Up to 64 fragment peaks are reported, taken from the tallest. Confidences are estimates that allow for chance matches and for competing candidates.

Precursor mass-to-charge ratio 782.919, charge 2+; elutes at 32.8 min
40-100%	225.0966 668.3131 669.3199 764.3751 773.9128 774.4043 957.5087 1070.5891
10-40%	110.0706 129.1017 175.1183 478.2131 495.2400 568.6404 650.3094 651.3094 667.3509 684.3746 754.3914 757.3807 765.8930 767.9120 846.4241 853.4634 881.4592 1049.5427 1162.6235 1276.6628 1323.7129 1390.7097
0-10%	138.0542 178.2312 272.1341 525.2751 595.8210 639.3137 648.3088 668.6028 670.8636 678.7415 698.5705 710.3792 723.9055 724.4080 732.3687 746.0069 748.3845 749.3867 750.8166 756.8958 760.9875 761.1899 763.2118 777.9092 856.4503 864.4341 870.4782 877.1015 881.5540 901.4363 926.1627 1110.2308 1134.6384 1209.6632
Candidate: SHNRISSVPAINNR, 99%
Modified residues: none
Chemical formula: C64H109N25O21
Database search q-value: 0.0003
Organism: Homo sapiens
Precursor neutral mass: 1563.823 Da
Assignments: 175.1183 y1 +R, 684.3746 y6, 870.4782 y8 +SV, 957.5087 y9 +S, 1070.5891 y10 +I, 670.8636 y12^2 +NR, 225.0966 b2 +SH, 495.2400 b4 +NR, 881.4592 b8, 1049.5427 b10 +PA, 525.2751 b10^2, 1162.6235 b11 +I, 1276.6628 b12 +N, 1390.7097 b13 +N, 272.1341 y2-17, 667.3509 y6-17, 1209.6632 y11-17, 1323.7129 y12-17, 478.2131 b4-17, 764.3751 b7-18, 864.4341 b8-17, 853.4634 a8, 1134.6384 a11, 773.9128 precursor-18^2, 774.4043 precursor-17^2, 110.0706 immonium H

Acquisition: The sample was prepared from Homo sapiens. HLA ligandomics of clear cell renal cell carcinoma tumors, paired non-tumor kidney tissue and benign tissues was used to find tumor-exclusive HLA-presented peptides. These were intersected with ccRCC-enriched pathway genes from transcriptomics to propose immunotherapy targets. The sample: material: tumor tissue; clinical group: clear cell renal cell carcinoma; extract: HLA class II peptides (Tü39 and L243 immunoprecipitation). The peptides under study were measured in the absence of a protease digestion step. Peptides were fragmented with HCD and the spectra were recorded on LTQ Orbitrap.